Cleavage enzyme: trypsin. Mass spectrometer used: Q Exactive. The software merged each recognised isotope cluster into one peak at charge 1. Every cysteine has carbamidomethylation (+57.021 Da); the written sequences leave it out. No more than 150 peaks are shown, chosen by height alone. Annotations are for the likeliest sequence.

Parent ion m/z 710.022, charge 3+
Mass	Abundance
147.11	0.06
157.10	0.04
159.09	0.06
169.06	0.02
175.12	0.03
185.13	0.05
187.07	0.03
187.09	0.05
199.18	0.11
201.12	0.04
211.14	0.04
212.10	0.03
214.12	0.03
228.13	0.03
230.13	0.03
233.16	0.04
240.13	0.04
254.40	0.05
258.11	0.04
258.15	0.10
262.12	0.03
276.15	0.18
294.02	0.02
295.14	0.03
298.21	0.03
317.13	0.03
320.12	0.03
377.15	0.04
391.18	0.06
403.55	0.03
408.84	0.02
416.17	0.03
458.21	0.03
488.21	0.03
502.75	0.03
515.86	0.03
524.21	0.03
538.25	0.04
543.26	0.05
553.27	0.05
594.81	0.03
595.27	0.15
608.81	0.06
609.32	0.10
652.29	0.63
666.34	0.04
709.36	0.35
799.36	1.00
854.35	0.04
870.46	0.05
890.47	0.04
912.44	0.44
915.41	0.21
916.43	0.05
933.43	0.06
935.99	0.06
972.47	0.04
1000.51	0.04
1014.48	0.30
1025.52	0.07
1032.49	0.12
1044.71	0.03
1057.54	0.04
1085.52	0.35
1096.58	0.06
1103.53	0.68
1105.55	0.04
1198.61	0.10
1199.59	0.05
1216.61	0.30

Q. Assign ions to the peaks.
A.
y1 +K: 147.11
y2 +E: 276.15
y3 +D: 391.18
y4 +F: 538.25
y5 +G: 595.27
y6 +G: 652.29
y7 +F: 799.36
y8 +L: 912.44
y9 +L: 1025.52
y10 +A: 1096.58
y16^2: 870.46
y17^2 +M: 935.99
b2 +EG: 187.07
b3 +A: 258.11
b9: 933.43
b10 +V: 1032.49
b11 +A: 1103.53
b12 +L: 1216.61
b12^2: 608.81
y2-H2O: 258.15
y3-H2O^2: 187.09
b2-H2O: 169.06
b9-H2O: 915.41
b9-H2O^2: 458.21
b10-H2O: 1014.48
b11-H2O: 1085.52
b11-H2O^2: 543.26
b12-H2O: 1198.61
b12-NH3: 1199.59
int. GV: 157.10
int. AL: 185.13
int. GVA: 228.13
int. ALL: 298.21
int. GFD: 320.12
int. GGFD: 377.15

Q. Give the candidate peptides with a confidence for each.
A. EGAMSRPFGVALLFGGFDEK
Assignment confidence: 0.99

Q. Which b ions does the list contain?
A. b2, b3, b9, b10, b11 and b12.